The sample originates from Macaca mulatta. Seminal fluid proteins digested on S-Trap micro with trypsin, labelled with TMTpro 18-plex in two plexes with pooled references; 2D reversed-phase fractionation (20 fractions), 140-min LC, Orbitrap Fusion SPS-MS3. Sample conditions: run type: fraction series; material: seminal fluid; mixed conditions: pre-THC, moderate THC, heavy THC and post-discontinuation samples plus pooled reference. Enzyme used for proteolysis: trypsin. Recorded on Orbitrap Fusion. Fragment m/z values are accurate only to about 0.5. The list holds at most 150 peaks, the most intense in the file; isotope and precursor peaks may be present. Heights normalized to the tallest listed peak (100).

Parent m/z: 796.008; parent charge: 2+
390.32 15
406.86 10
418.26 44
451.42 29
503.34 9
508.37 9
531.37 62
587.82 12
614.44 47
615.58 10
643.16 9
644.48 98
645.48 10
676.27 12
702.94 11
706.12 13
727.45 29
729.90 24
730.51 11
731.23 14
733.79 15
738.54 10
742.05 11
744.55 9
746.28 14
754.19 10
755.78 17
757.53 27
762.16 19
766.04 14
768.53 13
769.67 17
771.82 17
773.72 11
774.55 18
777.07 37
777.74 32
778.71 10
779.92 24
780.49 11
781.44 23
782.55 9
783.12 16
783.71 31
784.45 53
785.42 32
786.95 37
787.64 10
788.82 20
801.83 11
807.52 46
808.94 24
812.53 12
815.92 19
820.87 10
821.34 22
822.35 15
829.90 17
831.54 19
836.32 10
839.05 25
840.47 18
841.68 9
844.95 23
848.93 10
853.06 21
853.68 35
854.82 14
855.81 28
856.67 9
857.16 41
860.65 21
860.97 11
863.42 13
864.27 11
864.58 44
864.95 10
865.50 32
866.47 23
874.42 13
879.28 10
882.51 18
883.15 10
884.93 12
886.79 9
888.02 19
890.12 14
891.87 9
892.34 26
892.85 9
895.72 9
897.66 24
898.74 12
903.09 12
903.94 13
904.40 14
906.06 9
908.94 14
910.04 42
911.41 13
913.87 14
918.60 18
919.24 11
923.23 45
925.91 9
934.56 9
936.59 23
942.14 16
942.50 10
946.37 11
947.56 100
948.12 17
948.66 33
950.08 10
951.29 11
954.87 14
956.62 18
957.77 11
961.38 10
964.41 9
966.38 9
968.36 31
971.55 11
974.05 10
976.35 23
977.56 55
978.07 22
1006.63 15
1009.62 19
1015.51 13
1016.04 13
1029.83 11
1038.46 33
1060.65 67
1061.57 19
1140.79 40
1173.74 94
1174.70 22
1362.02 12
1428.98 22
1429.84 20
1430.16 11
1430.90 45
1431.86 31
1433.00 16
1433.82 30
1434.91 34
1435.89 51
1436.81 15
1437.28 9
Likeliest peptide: (+304.21)-LLIYGLYK(+304.21)
Est. probability: 99%
Other contenders: none
Backbone bonds with an ion: 7 of 7
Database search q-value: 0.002
Annotation:
| m/z | ion |
|---|---|
| 451.42 | y1 +K(+304.21) |
| 614.44 | y2 +Y |
| 727.45 | y3 +L |
| 784.45 | y4 +G |
| 947.56 | y5 +Y |
| 1060.65 | y6 +I |
| 1173.74 | y7 +L |
| 418.26 | b1 +(+304.21)-L |
| 531.37 | b2 +L |
| 644.48 | b3 +I |
| 807.52 | b4 +Y |
| 864.58 | b5 +G |
| 977.56 | b6 +L |
| 1140.79 | b7 +Y |
| 390.32 | a1 |
| 503.34 | a2 |
| 786.95 | precursor-H2O++ |
| 615.58 | y2 13C |
| 645.48 | b3 13C |
| 785.42 | y4 13C |
| 1061.57 | y6 13C |
| 1174.70 | y7 13C |